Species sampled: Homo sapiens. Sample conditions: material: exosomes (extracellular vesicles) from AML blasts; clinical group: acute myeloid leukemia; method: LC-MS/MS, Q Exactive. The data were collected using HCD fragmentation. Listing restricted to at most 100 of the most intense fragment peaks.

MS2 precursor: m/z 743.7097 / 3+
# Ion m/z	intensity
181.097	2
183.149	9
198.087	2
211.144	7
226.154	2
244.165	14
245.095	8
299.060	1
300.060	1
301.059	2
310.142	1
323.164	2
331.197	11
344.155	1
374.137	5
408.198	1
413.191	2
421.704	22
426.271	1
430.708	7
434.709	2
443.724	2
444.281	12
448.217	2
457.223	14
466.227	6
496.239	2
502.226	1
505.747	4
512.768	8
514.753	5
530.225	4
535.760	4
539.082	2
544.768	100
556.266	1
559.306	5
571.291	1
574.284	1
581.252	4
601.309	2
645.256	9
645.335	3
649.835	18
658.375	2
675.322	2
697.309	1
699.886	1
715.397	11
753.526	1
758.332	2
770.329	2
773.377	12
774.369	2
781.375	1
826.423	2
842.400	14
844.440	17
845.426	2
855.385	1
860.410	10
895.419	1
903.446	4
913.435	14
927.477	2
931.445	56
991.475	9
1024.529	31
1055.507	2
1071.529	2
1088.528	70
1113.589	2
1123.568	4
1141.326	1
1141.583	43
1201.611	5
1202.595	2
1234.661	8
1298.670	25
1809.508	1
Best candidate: KATESGAQSAPLPM[+15.9949]EGVDISPK (very strong, 99%)
Precursor mass error: +3.5 ppm | Explained intensity: 92% | Bond coverage: 15 of 21 | Protein's organism: Homo sapiens | Precursor neutral mass: 2228.107 Da | Order taken from the database: K1-G6, P21-K22
Peak assignments:
244.165 → y(2)
331.197 → y(3)
444.281 → y(4)
559.306 → y(5)
658.375 → y(6)
715.397 → y(7)
844.440 → y(8)
991.475 → y(9)
496.239 → y(9)++
1088.528 → y(10)
544.768 → y(10)++
1201.611 → y(11)
601.309 → y(11)++
1298.670 → y(12)
649.835 → y(12)++
574.284 → b(6)
323.164 → b(7)++
773.377 → b(8)
860.410 → b(9)
430.708 → b(9)++
931.445 → b(10)
466.227 → b(10)++
514.753 → b(11)++
1141.583 → b(12)
571.291 → b(12)++
226.154 → y(2)-H2O
426.271 → y(4)-H2O
826.423 → y(8)-H2O
927.477 → y(9)-CH4SO
1024.529 → y(10)-CH4SO
512.768 → y(10)-CH4SO++
535.760 → y(10)-H2O++
1234.661 → y(12)-CH4SO
556.266 → b(6)-H2O
842.400 → b(9)-H2O
421.704 → b(9)-H2O++
913.435 → b(10)-H2O
457.223 → b(10)-H2O++
505.747 → b(11)-H2O++
1123.568 → b(12)-H2O
903.446 → a(10)
1113.589 → a(12)
183.149 → internal PL-CO
211.144 → internal PL
245.095 → internal PM[+15.9949]
344.155 → internal SGAQ
374.137 → internal PM[+15.9949]E
530.225 → internal PM[+15.9949]EGV
645.256 → internal PM[+15.9949]EGVD